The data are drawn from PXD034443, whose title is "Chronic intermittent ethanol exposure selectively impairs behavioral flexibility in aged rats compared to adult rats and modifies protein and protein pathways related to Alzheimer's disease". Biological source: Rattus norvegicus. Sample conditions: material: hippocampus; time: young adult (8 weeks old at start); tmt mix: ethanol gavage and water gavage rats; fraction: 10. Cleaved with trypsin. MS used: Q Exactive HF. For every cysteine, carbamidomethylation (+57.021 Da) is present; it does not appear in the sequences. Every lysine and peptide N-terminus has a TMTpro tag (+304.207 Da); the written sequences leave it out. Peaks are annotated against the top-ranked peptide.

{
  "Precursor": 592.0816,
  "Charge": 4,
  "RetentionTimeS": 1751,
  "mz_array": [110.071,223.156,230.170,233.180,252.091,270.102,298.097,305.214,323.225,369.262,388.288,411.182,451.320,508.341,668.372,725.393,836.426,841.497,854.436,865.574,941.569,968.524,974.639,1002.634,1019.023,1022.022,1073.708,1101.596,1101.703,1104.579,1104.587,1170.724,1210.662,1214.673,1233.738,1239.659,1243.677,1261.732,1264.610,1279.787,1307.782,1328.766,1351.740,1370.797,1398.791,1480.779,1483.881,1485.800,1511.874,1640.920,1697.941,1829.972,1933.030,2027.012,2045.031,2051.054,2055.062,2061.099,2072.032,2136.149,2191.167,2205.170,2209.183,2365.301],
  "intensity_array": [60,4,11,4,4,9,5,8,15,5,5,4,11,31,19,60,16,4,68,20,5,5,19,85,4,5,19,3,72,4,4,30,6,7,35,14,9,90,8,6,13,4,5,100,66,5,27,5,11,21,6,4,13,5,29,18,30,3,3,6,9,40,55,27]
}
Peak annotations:
mz,ion
110.071,immonium H
270.102,internal-CH-CO
298.097,internal-CH
305.214,cleaved tag
369.262,b1++
411.182,internal-CHI
451.320,y1
508.341,y2
668.372,y3
725.393,y4
836.426,y5-H2O
854.436,y5
865.574,b2
974.639,a3
1002.634,b3
1073.708,a4
1101.703,b4
1104.579,y7
1233.738,a5
1261.732,b5
1264.610,y8
1370.797,a6
1398.791,b6
1483.881,a7
1511.874,b7
1640.920,b8
1697.941,b9
2365.301,precursor
Suggested sequence: KQHVCHIEGCGK
Confidence: 99%
PTMs: only the fixed ones; Molecular formula: C83[13C]21H172N24[15N]6O27S2; Mass error: -0.1 ppm; Intensity explained: 70%; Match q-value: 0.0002; Observed mass: 2364.297 Da; Order not shown by the fragments: none